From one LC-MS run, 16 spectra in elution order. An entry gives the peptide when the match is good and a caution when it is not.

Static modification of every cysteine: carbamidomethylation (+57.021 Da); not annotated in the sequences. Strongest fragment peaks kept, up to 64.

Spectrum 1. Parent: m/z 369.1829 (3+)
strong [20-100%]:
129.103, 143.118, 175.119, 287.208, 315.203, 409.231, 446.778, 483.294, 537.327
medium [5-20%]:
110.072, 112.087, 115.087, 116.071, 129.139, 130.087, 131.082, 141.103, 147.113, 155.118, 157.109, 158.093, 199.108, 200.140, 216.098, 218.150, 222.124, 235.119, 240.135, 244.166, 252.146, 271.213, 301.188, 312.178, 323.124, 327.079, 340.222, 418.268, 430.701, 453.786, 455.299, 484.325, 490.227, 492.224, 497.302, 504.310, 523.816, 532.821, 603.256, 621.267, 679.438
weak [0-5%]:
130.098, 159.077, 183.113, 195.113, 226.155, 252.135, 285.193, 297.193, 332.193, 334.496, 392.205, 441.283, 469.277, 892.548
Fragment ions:
147.113	y1 +K
218.150	y2 +A
332.193	y3 +N
492.224	y4 +C
621.267	y5 +E
129.103	y1-H2O
130.087	y1-NH3
603.256	y5-H2O
430.701	y7-H2O²⁺
200.140	a2
Best hit: NIEKECNAK
Assignment confidence: strong
Species: Mus musculus

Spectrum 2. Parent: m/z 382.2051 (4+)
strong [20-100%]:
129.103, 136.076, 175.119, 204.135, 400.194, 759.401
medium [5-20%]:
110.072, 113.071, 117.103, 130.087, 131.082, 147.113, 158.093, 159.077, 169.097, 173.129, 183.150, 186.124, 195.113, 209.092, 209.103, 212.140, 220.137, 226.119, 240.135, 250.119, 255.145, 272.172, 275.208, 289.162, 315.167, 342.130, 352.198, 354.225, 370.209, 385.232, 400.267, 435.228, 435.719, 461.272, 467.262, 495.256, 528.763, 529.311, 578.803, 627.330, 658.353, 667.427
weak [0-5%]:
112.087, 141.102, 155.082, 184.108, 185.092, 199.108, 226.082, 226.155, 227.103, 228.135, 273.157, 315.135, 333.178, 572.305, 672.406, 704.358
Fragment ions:
147.113	y1 +K
204.135	y2 +G
333.178	y3 +E
461.272	y4 +K
704.358	y6 +NE
578.803	y10²⁺
627.330	y11²⁺ +P
273.157	b3 +SGK
370.209	b4 +P
467.262	b5 +P
129.103	y1-H2O
130.087	y1-NH3
186.124	y2-H2O
315.167	y3-H2O
572.305	y5-H2O
255.145	b3-H2O
352.198	b4-H2O
Best hit: SGKPPLQNNEKEGK
Assignment confidence: very strong
Species: Mus musculus

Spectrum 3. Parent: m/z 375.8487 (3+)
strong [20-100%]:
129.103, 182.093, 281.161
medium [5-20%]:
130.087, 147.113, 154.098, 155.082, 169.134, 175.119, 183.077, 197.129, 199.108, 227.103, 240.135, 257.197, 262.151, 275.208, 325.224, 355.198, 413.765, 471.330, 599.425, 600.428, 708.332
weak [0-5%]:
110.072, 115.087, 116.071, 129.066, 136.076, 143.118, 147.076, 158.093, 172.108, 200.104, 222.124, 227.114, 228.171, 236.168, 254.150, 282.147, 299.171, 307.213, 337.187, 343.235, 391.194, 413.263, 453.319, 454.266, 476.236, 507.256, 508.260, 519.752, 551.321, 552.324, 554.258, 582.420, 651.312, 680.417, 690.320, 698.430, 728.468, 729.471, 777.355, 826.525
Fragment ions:
175.119	y1 +R
262.151	y2 +S
391.194	y3 +E
554.258	y4 +Y
651.312	y5 +P
708.332	y6 +G
476.236	y8²⁺ +SR
519.752	y9²⁺ +S
158.093	y1-NH3
690.320	y6-H2O
147.076	a2
136.076	immonium Y
Best hit: SSSRGPYESR
Assignment confidence: strong
Species: Homo sapiens

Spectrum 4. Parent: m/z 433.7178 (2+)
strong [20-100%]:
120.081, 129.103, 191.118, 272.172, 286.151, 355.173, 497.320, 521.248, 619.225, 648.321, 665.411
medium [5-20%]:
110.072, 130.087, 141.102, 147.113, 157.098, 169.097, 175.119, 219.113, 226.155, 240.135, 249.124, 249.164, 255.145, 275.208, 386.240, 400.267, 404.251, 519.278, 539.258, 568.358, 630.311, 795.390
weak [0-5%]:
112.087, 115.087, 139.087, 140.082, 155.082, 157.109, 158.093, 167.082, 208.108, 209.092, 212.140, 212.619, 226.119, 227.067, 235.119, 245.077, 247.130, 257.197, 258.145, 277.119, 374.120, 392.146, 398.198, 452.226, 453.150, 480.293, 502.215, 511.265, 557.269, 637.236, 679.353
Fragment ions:
147.113	y1 +K
275.208	y2 +K
404.251	y3 +E
519.278	y4 +D
648.321	y5 +E
795.390	y6 +F
398.198	y6²⁺
219.113	b2 +AF
129.103	y1-H2O
130.087	y1-NH3
257.197	y2-H2O
386.240	y3-H2O
630.311	y5-H2O
191.118	a2
374.120	internal EDE
392.146	internal FED
502.215	internal EDEK
120.081	immonium F
Best hit: AFEDEKK
Assignment confidence: very strong
Species: Mus musculus

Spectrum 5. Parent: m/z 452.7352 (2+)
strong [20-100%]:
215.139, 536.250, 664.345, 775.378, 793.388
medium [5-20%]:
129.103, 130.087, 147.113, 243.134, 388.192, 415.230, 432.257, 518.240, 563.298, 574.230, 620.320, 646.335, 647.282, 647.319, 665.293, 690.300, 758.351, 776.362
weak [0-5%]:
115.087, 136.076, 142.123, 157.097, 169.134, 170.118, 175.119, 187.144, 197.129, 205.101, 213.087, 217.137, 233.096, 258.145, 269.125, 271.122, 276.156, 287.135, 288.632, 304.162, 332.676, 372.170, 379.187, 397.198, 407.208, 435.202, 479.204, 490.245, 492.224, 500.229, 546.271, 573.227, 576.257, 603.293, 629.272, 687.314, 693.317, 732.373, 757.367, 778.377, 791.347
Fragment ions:
147.113	y1 +K
276.156	y2 +E
647.319	y5 +LEE
776.362	y6 +E
258.145	b2 +KE
758.351	b6
129.103	y1-H2O
130.087	y1-NH3
Best hit: KELEEEK
Assignment confidence: strong

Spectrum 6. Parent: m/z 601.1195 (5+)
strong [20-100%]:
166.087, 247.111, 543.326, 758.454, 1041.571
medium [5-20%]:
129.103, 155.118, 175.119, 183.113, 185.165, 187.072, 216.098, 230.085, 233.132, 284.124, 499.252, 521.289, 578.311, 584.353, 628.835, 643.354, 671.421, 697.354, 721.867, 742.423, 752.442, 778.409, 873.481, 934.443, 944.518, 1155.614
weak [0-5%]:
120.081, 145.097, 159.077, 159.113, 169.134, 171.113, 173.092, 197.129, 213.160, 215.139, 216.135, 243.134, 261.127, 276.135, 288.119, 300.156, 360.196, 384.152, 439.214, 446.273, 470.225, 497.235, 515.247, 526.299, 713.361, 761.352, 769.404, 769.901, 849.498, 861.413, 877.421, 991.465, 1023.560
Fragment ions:
175.119	y1 +R
584.353	y5
752.442	y7 +PA
849.498	y8 +P
213.160	b2 +IV
769.404	b15²⁺
185.165	a2
769.901	b15²⁺+i
Best hit: IVTAAGAENIQKPDEKVDESGPPAPSKPR
Assignment confidence: weak

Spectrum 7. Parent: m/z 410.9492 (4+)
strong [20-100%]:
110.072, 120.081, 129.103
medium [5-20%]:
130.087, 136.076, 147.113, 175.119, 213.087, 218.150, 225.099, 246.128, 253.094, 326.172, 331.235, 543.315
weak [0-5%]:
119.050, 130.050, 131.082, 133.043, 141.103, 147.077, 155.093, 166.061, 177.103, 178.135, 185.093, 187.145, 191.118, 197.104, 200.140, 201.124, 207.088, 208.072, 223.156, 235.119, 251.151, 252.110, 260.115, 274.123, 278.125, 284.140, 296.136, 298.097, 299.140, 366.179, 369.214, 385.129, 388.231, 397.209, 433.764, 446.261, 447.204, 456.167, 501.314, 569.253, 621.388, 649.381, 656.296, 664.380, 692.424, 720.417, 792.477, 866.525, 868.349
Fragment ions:
147.113	y1 +K
218.150	y2 +A
331.235	y3 +L
446.261	y4 +D
543.315	y5 +P
129.103	y1-H2O
130.087	y1-NH3
200.140	y2-H2O
201.124	y2-NH3
191.118	a2
185.093	internal PD-CO
197.104	internal SH-CO
207.088	internal SH-H2O
213.087	internal PD
225.099	internal SH
235.119	internal HP
246.128	internal CL-CO
252.110	internal NH
274.123	internal CL
278.125	internal ASH-H2O
296.136	internal ASH
298.097	internal HC
326.172	internal PDL
385.129	internal SHC
397.209	internal PDLA
456.167	internal ASHC
110.072	immonium H
120.081	immonium F
133.043	immonium C(cam)
Best hit: FASHCLMNHPDLAK
Assignment confidence: strong

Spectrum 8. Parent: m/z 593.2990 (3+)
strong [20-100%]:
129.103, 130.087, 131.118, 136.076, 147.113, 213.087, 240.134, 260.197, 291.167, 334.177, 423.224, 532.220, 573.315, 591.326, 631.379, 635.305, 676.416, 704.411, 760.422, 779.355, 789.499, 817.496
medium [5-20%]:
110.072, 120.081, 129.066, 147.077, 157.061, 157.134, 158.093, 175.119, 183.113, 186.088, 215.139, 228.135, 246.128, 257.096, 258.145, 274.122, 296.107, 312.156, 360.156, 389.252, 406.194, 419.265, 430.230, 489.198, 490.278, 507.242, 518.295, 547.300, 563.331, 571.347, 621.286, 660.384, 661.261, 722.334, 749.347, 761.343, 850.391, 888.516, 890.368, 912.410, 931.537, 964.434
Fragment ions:
175.119	y1 +R
389.252	y3 +TL
518.295	y4 +E
631.379	y5 +L
760.422	y6 +E
888.516	y7 +K
532.220	b4
661.261	b5 +E
890.368	b7 +TQ
158.093	y1-NH3
Best hit: RMEDETQKELETLR
Assignment confidence: strong
Species: Mus musculus
Probable co-eluting peptide: LCYNPDFEK (2+, m/z 593.27): y1 147.113, b2 274.122, y3 423.224, y5 635.305, y6 749.347, y7 912.410

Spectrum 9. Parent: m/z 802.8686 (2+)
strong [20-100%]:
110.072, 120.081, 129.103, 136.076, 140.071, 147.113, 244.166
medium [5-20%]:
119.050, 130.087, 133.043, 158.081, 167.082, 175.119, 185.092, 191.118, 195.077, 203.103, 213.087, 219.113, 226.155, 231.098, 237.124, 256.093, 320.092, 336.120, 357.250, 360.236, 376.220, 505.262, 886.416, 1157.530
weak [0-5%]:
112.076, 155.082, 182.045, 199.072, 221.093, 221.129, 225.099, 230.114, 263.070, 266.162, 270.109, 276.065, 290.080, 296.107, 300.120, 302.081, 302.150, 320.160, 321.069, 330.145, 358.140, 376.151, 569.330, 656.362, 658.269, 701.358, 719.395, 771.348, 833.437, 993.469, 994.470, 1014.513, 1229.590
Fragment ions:
147.113	y1 +K
376.220	y4 +GTA
505.262	y5 +E
719.395	y7 +TI
833.437	y8 +N
993.469	y9 +C
219.113	b2 +FA
320.160	b3 +T
129.103	y1-H2O
130.087	y1-NH3
302.150	b3-H2O
191.118	a2
230.114	internal GTA
120.081	immonium F
133.043	immonium C(cam)
136.076	immonium Y
994.470	y9+i
Best hit: FATEYCNTIEGTAK
Assignment confidence: very strong
Species: Mus musculus

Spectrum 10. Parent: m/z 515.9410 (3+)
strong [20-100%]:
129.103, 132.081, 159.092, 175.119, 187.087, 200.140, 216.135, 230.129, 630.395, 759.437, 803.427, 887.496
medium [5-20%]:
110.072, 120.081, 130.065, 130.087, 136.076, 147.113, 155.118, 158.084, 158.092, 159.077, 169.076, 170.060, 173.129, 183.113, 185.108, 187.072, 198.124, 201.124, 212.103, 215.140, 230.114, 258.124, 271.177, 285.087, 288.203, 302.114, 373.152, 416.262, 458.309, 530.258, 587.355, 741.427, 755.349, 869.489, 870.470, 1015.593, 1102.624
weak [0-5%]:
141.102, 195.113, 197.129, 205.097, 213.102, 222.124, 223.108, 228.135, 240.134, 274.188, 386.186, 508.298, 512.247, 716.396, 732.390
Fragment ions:
175.119	y1 +R
288.203	y2 +L
416.262	y3 +Q
630.395	y5 +LT
759.437	y6 +E
887.496	y7 +Q
1015.593	y8 +K
508.298	y8²⁺
1102.624	y9 +S
258.124	b2 +AW
373.152	b3 +D
158.092	y1-NH3
271.177	y2-NH3
741.427	y6-H2O
869.489	y7-H2O
870.470	y7-NH3
230.129	a2
159.092	immonium W
Best hit: AWDASKQELTQLR
Assignment confidence: very strong
Species: Mus musculus

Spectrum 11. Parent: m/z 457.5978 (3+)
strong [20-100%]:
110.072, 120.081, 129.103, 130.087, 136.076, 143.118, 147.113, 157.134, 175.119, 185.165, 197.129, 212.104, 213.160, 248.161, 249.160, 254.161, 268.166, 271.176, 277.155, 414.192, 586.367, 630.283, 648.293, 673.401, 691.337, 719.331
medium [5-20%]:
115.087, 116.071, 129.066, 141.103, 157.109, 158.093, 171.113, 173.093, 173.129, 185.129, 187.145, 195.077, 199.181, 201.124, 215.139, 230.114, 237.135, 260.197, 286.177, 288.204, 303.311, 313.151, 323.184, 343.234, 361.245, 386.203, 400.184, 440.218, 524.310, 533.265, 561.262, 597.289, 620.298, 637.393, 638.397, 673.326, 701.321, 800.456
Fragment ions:
175.119	y1 +R
288.204	y2 +L
586.367	y6
673.401	y7 +S
171.113	b2 +AV
386.203	b4 +NT
157.109	y1-H2O
158.093	y1-NH3
271.176	y2-NH3
143.118	a2
Best hit: AVNTQALSGAGILR
Assignment confidence: strong
Species: Mus musculus

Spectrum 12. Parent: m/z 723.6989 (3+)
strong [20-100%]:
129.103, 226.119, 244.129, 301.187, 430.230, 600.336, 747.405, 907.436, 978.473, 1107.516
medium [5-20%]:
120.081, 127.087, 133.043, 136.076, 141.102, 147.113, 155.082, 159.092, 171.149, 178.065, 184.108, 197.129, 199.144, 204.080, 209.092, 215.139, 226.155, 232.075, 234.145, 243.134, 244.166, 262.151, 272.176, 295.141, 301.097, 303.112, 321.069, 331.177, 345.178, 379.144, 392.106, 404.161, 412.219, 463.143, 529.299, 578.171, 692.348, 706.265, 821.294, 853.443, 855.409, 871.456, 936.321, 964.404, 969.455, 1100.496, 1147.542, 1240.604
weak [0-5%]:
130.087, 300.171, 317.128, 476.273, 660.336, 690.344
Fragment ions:
147.113	y1 +K
234.145	y2 +S
476.273	y4 +IE
692.348	y6 +SE
855.409	y7 +Y
969.455	y8 +N
1100.496	y9 +M
243.134	b2 +EL
871.456	b8
129.103	y1-H2O
130.087	y1-NH3
345.178	y3-H2O
853.443	b8-H2O
215.139	a2
136.076	immonium Y
Best hit: ELVDKATNVVMNYSEIESK
Assignment confidence: strong
Species: Mus musculus

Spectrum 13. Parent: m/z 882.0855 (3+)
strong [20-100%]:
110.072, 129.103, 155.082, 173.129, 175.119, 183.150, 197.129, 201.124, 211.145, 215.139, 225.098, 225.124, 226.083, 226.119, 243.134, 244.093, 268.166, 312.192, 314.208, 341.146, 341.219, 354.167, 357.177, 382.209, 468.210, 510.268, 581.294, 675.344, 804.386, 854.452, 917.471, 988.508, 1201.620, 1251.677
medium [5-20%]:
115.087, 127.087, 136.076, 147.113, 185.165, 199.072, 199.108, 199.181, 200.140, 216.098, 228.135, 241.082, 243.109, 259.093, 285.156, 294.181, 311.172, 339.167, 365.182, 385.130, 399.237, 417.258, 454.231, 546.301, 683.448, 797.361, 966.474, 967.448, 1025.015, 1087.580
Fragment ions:
175.119	y1 +R
417.258	y3 +NK
546.301	y4 +E
675.344	y5 +E
804.386	y6 +E
917.471	y7 +L
988.508	y8 +A
1087.580	y9 +V
1201.620	y10 +N
243.134	b2 +EL
225.124	b2-H2O
354.167	b3-H2O
468.210	b4-H2O
581.294	b5-H2O
215.139	a2
285.156	internal NVA
314.208	internal LLS
339.167	internal LEN-H2O
341.219	internal NLL
357.177	internal LEN
Best hit: ELENLLSQEEEENVALEEENKR
Assignment confidence: strong
Species: Mus musculus

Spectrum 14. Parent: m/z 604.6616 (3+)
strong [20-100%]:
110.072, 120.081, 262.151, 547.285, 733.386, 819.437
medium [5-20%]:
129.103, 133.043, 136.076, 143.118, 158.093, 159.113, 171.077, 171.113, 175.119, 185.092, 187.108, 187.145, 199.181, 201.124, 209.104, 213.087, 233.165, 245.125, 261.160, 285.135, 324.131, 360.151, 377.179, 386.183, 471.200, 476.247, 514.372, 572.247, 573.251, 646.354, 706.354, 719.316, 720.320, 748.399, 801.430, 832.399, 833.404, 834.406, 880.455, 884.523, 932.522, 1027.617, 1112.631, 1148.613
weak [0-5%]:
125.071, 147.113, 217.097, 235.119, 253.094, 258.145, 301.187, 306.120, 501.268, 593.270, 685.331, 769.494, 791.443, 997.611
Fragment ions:
175.119	y1 +R
262.151	y2 +S
377.179	y3 +D
476.247	y4 +V
547.285	y5 +A
646.354	y6 +V
733.386	y7 +S
880.455	y8 +F
748.399	b7
819.437	b8 +A
932.522	b9 +L
158.093	y1-NH3
245.125	y2-NH3
360.151	y3-NH3
801.430	b8-H2O
1148.613	b11-H2O
199.181	a2
791.443	a8
143.118	internal LG-CO
159.113	internal SV-CO
171.113	internal LG
187.108	internal SV
233.165	internal LF-CO
235.119	internal PH
258.145	internal SVA
261.160	internal LF
110.072	immonium H
120.081	immonium F
Best hit: LLGPHETALFSVAVDSR
Assignment confidence: very strong
Species: Mus musculus

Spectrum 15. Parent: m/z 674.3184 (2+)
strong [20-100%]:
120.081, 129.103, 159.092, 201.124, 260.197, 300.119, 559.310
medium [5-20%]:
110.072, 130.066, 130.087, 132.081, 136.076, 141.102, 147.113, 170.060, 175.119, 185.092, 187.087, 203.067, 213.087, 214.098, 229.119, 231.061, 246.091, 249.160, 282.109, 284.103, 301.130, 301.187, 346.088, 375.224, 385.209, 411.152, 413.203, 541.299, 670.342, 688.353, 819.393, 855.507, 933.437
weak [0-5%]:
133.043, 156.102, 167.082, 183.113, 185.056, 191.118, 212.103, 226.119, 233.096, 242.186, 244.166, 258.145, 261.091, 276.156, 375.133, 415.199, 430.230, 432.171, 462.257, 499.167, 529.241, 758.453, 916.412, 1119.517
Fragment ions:
147.113	y1 +K
260.197	y2 +L
375.224	y3 +D
462.257	y4 +S
559.310	y5 +P
688.353	y6 +E
819.393	y7 +M
933.437	y8 +N
1119.517	y9 +W
229.119	b2 +DI
415.199	b3 +W
529.241	b4 +N
129.103	y1-H2O
130.087	y1-NH3
242.186	y2-H2O
541.299	y5-H2O
670.342	y6-H2O
916.412	y8-NH3
201.124	a2
167.082	internal PS-H2O
185.056	internal SD-H2O
185.092	internal PS
203.067	internal SD
233.096	internal ME-CO
246.091	internal NM
261.091	internal ME
282.109	internal PSD-H2O
300.119	internal PSD
301.130	internal WN
375.133	internal NME
413.203	internal PSDL
432.171	internal WNM
159.092	immonium W
Best hit: DIWNMEPSDLK
Assignment confidence: very strong
Species: Mus musculus

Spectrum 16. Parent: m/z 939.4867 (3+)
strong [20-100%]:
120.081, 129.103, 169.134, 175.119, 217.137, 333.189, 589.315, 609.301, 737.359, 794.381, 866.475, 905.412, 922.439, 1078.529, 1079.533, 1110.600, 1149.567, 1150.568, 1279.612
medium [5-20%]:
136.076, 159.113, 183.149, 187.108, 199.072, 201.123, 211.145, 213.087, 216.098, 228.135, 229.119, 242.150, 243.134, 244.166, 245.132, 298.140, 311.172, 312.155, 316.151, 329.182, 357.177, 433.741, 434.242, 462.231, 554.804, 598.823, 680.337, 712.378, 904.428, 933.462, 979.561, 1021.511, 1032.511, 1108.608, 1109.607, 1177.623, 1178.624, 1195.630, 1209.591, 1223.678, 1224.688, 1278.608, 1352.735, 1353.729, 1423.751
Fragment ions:
175.119	y1 +R
333.189	y3 +GT
462.231	y4 +E
609.301	y5 +F
680.337	y6 +A
737.359	y7 +G
794.381	y8 +G
922.439	y9 +Q
1021.511	y10 +V
1078.529	y11 +G
1149.567	y12 +A
1278.608	y13 +E
245.132	b2 +LM
1110.600	b9
1223.678	b10 +L
1352.735	b11 +E
904.428	y9-H2O
905.412	y9-NH3
217.137	a2
159.113	internal SV-CO
183.149	internal PL-CO
187.108	internal SV
201.123	internal VE-CO
211.145	internal PL
228.135	internal VQ
229.119	internal VE
243.134	internal EL
298.140	internal ESV-H2O
316.151	internal ESV
357.177	internal VEAG
120.081	immonium F
1079.533	y11+i
1150.568	y12+i
1279.612	y13+i
1353.729	b11+i
Best hit: LMPLLRQEELESVEAGVQGGAFEGTR
Assignment confidence: very strong
Species: Mus musculus

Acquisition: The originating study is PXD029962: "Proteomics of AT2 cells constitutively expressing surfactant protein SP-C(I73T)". Source species: Mus musculus. Sample details: strain: C57BL/6J; material: isolated lung alveolar type 2 cells; genotype: Sftpc I73T knock-in with Emc3 deletion in AT2 cells (I73T/CreERT;Emc3 flox/flox). Cleaved with trypsin. Measured on Q Exactive HF (HCD).